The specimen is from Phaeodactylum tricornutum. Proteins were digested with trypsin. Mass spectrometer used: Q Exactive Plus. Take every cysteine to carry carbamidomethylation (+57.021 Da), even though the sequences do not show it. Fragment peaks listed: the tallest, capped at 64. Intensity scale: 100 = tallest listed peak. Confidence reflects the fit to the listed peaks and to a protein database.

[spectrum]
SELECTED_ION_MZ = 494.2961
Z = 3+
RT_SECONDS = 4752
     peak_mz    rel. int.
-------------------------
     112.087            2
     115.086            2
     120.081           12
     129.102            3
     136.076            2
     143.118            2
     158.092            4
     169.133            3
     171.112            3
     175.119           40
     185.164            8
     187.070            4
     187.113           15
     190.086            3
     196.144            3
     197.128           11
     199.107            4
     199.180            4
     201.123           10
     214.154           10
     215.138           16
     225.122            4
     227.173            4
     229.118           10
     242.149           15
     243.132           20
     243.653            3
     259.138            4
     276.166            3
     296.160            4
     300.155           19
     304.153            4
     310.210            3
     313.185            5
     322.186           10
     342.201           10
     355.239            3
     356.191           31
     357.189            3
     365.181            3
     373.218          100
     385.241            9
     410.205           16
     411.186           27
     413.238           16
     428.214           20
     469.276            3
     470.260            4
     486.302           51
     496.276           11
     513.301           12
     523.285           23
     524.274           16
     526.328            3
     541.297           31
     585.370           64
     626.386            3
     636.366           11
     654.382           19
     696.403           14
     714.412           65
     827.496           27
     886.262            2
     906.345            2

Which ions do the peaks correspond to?
imm. R-NH3 = 112.087 | y1-NH3 = 158.092 | int. PT-CO = 171.112 | y1 = 175.119 | int. AD = 187.070 | y3^2 = 187.113 | int. PT = 199.107 | int. LI-CO = 199.180 | int. DL-CO = 201.123 | a2 = 214.154 | int. IE-CO = 215.138 | b2-NH3 = 225.122 | int. LI = 227.173 | int. DL = 229.118 | b2 = 242.149 | int. IE = 243.132 | y4^2 = 243.653 | y2-NH3 = 259.138 | y2 = 276.166 | b3-NH3 = 296.160 | int. LAD = 300.155 | int. VLP = 310.210 | b3 = 313.185 | int. DLI = 342.201 | y3-NH3 = 356.191 | y3 = 373.218 | b4-H2O = 410.205 | b4-NH3 = 411.186 | int. LADL = 413.238 | b4 = 428.214 | y4-NH3 = 469.276 | y4 = 486.302 | a5 = 513.301 | b5-H2O = 523.285 | b5-NH3 = 524.274 | b5 = 541.297 | y5 = 585.370 | a6 = 626.386 | b6-H2O = 636.366 | b6 = 654.382 | y6-H2O = 696.403 | y6 = 714.412 | y7 = 827.496

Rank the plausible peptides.
- QLADLIIEVLPTR (0.99)